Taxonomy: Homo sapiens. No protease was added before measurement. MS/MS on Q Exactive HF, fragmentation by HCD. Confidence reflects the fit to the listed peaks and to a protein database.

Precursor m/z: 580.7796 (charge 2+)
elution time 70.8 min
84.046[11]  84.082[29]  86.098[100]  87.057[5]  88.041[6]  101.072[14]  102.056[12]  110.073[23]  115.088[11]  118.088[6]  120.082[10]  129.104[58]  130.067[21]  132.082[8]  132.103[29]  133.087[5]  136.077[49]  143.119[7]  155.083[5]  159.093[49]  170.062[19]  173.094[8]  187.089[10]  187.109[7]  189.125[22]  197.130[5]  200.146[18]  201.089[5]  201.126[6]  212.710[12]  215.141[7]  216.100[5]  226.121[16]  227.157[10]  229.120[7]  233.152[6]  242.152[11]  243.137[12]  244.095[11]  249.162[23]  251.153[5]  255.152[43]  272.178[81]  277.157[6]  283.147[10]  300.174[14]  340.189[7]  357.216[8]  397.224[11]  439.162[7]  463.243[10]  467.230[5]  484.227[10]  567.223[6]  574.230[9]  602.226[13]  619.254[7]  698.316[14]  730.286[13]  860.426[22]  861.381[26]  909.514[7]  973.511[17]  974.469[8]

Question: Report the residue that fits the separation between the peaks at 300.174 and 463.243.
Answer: The two peaks differ by 163.069; this matches tyrosine (Y), residue mass 163.063.

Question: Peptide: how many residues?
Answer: 9 residues.

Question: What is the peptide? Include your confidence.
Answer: WLYGEDHQI (prob. 99%)

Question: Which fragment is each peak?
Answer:
m/z 84.046: imm E-H2O
m/z 86.098: imm L/I
m/z 88.041: imm D
m/z 101.072: imm Q
m/z 102.056: imm E
m/z 110.073: imm H
m/z 132.103: y1
m/z 136.077: imm Y
m/z 159.093: imm W
m/z 242.152: y2-H2O
m/z 243.137: y2-NH3
m/z 249.162: internal-LY-CO
m/z 272.178: a2
m/z 277.157: internal-LY
m/z 300.174: b2
m/z 397.224: y3
m/z 439.162: internal-GEDH
m/z 463.243: b3
m/z 698.316: y6
m/z 861.381: y7
m/z 974.469: y8

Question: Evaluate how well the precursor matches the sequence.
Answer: By calculation the m/z is 580.7722, which means an error of +12.8 ppm.

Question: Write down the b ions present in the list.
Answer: b2 and b3.

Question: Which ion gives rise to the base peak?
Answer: You are looking at imm L/I at m/z 86.098, which corresponds to the immonium ion of leucine or isoleucine.